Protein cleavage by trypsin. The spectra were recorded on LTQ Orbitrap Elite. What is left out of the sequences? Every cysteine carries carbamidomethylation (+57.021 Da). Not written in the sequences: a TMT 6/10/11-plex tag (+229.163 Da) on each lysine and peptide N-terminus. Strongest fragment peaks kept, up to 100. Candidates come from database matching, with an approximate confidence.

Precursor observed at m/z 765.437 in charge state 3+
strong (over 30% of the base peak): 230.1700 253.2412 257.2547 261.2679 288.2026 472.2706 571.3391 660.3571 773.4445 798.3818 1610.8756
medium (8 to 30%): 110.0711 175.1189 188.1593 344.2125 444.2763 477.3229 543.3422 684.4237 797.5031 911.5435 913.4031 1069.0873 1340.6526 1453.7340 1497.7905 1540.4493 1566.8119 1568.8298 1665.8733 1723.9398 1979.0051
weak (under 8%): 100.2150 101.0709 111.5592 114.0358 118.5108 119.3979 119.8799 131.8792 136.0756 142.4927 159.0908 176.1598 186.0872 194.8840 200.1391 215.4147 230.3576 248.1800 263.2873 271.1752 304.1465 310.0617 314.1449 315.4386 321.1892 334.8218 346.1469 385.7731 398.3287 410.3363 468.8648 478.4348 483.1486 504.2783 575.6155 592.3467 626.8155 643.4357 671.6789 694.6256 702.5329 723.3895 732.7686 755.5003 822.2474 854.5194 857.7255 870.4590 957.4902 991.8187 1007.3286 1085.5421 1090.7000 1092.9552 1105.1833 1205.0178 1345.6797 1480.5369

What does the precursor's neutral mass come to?
Multiplying (m/z − 1.00728) by 3 gives a neutral mass of 2293.289 Da.

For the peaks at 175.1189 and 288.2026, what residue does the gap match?
Observed 113.0837, residue mass 113.0841, matched to leucine or isoleucine (L/I).

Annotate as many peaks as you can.
y1 = 175.1189 | y2 = 288.2026 | y4 = 504.2783 | y6 = 798.3818 | y7 = 913.4031 | y11 = 1497.7905 | y12 = 1610.8756 | b1 = 344.2125 | b2 = 472.2706 | b3 = 571.3391 | b4 = 684.4237 | b5 = 797.5031 | b6 = 854.5194 | b7 = 911.5435 | y2-NH3 = 271.1752 | a2 = 444.2763 | a3 = 543.3422 | imm(Q) = 101.0709 | imm(Y) = 136.0756 | whole tag = 230.1700

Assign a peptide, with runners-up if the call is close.
NQVILGGIKDYMSEIR
Posterior probability: 0.99

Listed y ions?
y1, y2, y4, y6, y7, y11 and y12.

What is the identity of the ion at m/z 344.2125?
Peak at m/z 344.2125, assigned b1: the first residue (N), charge 1+.

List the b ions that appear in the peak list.
b1, b2, b3, b4, b5, b6 and b7.